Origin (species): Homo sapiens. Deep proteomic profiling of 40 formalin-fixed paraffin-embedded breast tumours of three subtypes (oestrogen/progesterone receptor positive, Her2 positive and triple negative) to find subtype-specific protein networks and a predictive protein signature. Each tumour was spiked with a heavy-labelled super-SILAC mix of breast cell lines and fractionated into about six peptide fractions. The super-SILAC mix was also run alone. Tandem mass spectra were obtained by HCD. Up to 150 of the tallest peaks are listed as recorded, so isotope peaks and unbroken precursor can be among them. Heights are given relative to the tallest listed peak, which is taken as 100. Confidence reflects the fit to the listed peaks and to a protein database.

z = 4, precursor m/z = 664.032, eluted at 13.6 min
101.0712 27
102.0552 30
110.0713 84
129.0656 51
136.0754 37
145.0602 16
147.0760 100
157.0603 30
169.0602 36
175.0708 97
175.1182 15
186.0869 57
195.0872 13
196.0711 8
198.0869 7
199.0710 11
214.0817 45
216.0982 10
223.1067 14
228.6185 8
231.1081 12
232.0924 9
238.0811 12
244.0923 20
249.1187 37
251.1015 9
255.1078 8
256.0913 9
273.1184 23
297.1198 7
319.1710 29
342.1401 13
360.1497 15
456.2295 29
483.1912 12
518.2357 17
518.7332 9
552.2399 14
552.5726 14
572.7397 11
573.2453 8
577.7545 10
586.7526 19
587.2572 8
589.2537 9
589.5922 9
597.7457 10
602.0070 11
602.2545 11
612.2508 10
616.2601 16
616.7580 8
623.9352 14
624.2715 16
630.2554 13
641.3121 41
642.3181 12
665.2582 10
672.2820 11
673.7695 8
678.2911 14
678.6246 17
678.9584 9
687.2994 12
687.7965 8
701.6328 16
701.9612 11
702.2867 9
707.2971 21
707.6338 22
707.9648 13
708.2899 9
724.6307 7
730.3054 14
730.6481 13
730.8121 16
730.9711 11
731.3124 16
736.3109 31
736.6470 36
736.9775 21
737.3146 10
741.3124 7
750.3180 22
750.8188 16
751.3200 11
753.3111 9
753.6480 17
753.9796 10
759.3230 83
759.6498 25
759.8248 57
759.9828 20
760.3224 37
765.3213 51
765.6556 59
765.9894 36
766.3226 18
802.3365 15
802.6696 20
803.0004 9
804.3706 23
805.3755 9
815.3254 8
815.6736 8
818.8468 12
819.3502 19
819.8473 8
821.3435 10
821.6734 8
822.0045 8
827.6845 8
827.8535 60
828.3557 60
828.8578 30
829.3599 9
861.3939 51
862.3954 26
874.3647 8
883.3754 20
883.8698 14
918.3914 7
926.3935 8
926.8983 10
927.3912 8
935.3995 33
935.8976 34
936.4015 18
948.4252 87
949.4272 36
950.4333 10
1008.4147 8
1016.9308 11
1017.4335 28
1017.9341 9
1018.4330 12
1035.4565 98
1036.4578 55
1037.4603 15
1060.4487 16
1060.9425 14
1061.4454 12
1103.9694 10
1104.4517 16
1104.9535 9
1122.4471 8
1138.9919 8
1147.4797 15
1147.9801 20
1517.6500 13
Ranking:
1) SSGQSSSYSQHGSGSGHSSGYGQHGSR | 0.99
Mods: none | Monoisotopic mass: 2652.0934 Da | Bonds covered: 19 of 26 | Source protein: Hornerin (HRNR, Q86YZ3) | Protein's organism: Homo sapiens | Order not fixed by the main ion series: S9-Q10, G14-H17, G22-Q23, G25-S26
Ions assigned: 101.0712 (immonium Q), 110.0713 (immonium H), 136.0754 (immonium Y), 145.0602 (SG internal), 147.0760 (a(2)), 157.0603 (b(2)-H2O), 175.0708 (b(2)), 175.1182 (y(1)), 186.0869 (GQ internal), 195.0872 (HG internal), 198.0869 (QS-H2O internal), 214.0817 (b(3)-H2O), 216.0982 (QS internal), 223.1067 (SY-CO internal), 228.6185 (y(4)²⁺), 232.0924 (b(3)), 251.1015 (SY internal), 255.1078 (SGQ-H2O internal), 273.1184 (SGQ internal), 319.1710 (y(3)), 342.1401 (b(4)-H2O), 360.1497 (b(4)), 456.2295 (y(4)), 518.2357 (y(10)²⁺), 518.7332 (y(10)²⁺ M+1), 552.2399 (y(17)³⁺), 552.5726 (y(17)³⁺ M+1), 577.7545 (y(11)-H2O²⁺), 623.9352 (y(19)³⁺), 624.2715 (y(19)³⁺ M+1), 641.3121 (y(6)), 642.3181 (y(6) M+1), 678.2911 (y(20)³⁺), 678.6246 (y(20)³⁺ M+1), 678.9584 (y(20)³⁺ M+2), 687.2994 (y(14)²⁺), 687.7965 (y(14)²⁺ M+1), 707.2971 (y(21)³⁺), 707.6338 (y(21)³⁺ M+1), 707.9648 (y(21)³⁺ M+2), 730.8121 (y(15)²⁺), 731.3124 (y(15)²⁺ M+1), 736.3109 (y(22)³⁺), 736.6470 (y(22)³⁺ M+1), 736.9775 (y(22)³⁺ M+2), 737.3146 (y(22)³⁺ M+3), 750.3180 (y(16)-H2O²⁺), 750.8188 (y(16)-H2O²⁺ M+1), 751.3200 (y(16)-H2O²⁺ M+2), 759.3230 (y(16)²⁺), 759.8248 (y(16)²⁺ M+1), 760.3224 (y(16)²⁺ M+2), 765.3213 (y(23)³⁺), 765.6556 (y(23)³⁺ M+1), 765.9894 (y(23)³⁺ M+2), 766.3226 (y(23)³⁺ M+3), 804.3706 (y(7)), 805.3755 (y(7) M+1), 818.8468 (y(17)-H2O²⁺), 819.3502 (y(17)-H2O²⁺ M+1), 819.8473 (y(17)-H2O²⁺ M+2), 827.8535 (y(17)²⁺), 828.3557 (y(17)²⁺ M+1), 828.8578 (y(17)²⁺ M+2), 829.3599 (y(17)²⁺ M+3), 861.3939 (y(8)), 862.3954 (y(8) M+1), 883.3754 (y(18)-NH3²⁺), 883.8698 (y(18)-NH3²⁺ M+1), 926.3935 (y(19)-H2O²⁺), 926.8983 (y(19)-H2O²⁺ M+1), 935.3995 (y(19)²⁺), 935.8976 (y(19)²⁺ M+1), 936.4015 (y(19)²⁺ M+2), 948.4252 (y(9)), 949.4272 (y(9) M+1), 950.4333 (y(9) M+2), 1008.4147 (y(20)-NH3²⁺), 1016.9308 (y(20)²⁺), 1035.4565 (y(10)), 1036.4578 (y(10) M+1), 1037.4603 (y(10) M+2), 1060.4487 (y(21)²⁺), 1060.9425 (y(21)²⁺ M+1), 1061.4454 (y(21)²⁺ M+2), 1103.9694 (y(22)²⁺), 1147.4797 (y(23)²⁺), 1147.9801 (y(23)²⁺ M+1), 1517.6500 (y(16))